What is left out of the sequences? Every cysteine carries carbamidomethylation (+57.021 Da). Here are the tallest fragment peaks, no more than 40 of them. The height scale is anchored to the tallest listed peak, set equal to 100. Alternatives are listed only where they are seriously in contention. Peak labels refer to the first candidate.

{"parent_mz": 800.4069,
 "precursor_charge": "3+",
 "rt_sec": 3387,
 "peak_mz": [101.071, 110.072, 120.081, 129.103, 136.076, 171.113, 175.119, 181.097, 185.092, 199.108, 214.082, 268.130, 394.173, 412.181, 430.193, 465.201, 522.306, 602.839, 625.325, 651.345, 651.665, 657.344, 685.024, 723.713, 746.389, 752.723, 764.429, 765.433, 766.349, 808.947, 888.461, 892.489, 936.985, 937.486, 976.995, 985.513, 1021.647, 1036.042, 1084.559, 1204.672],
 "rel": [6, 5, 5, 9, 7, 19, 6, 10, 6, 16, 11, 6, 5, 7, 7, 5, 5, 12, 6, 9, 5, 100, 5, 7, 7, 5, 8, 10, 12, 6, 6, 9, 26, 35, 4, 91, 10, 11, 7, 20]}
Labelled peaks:
y1	175.119
y4	522.306
y5	651.345
y6	764.429
y7	892.489
y10	1204.672
y10^2	602.839
y15^2	888.461
y16^2	936.985
y17^2	985.513
y18^2	1036.042
y19^2	1084.559
b5	430.193
y17-17^2	976.995
b3-18	214.082
b5-18	412.181
int PT-28	171.113
int PT-18	181.097
int SP	185.092
int PT	199.108
imm(Q)	101.071
imm(Y)	136.076
y16^2 iso1	937.486
Top candidate: GSSPTPPCSPVQPSKQLEYLAR, firm, 99%
Chemical formula: C104H167N29O34S; Calculated mass: 2398.1951 Da; Share of listed intensity explained: 62%; Cleavages seen: 11 of 21; Precursor neutral mass: 2398.199 Da; Order not fixed by the main ion series: G1-S3, C8-Q12, P13-K15, Y19-A21

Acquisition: This one is from Homo sapiens. Recorded for this sample: extract: whole proteome; method: triplex SILAC (light/medium/heavy), basic reversed-phase fractionation, Q Exactive; silac mix: light DMSO, medium lenalidomide 1 uM, heavy lenalidomide 10 uM; fraction: 06. Proteins were proteolysed with trypsin. Fragmented by HCD.